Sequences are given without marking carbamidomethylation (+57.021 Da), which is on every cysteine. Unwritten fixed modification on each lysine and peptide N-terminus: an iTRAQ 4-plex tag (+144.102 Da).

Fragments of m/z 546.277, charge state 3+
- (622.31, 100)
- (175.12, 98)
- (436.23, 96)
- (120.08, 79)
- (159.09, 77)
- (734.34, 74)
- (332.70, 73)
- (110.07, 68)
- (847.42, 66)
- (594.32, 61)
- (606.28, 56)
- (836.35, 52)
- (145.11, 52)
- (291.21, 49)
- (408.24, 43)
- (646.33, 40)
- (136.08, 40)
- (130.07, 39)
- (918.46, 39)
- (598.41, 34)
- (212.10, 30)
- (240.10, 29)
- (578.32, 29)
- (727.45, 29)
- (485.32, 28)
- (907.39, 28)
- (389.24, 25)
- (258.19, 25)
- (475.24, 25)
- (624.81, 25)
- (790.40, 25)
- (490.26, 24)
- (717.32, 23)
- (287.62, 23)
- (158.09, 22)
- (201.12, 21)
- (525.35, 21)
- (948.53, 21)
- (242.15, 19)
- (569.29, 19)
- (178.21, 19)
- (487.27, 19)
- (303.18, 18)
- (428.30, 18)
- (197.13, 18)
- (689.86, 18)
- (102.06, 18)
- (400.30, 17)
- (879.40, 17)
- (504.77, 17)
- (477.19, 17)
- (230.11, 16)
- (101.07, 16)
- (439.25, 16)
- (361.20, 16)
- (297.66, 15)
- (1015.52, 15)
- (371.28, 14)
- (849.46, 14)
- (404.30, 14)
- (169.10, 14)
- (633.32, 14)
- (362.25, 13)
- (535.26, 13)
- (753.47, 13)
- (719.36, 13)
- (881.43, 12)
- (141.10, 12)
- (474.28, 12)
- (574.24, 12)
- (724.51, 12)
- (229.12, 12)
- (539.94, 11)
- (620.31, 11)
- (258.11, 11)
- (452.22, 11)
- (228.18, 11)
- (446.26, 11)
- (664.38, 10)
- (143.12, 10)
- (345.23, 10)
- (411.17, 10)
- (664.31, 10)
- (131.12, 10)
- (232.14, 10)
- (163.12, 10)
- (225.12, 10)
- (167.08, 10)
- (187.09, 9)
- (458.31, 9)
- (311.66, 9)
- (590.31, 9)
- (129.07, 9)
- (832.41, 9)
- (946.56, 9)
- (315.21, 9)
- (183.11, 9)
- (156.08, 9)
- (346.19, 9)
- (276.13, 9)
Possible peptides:
  SGFWPALQMNWR	0.99
Modified residues: only the fixed ones; Molecular formula: C74[13C]3H109N20[15N]O17S; Theoretical neutral mass: 1635.8102 Da; Intensity explained: 40%; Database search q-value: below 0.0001; Species: Mus musculus; Measured neutral mass: 1635.809 Da
Identified fragments: 101.07 immonium Q, 120.08 immonium F, 145.11 tag ion, 158.09 y1-NH3, 159.09 immonium W, 175.12 y1, 232.14 b1, 361.20 y2, 408.24 a3, 436.23 b3, 475.24 y3, 594.32 a4, 606.28 y4, 622.31 b4, 717.32 y5-NH3, 719.36 b5, 734.34 y5, 790.40 b6, 847.42 y6, 918.46 y7, 1015.52 y8

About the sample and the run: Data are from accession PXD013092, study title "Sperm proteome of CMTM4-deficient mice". This sample is of Mus musculus origin. Sample details: material: sperm; itraq mix: Cmtm4 knockout and wild type. Enzyme: trypsin. The instrument was Q Exactive.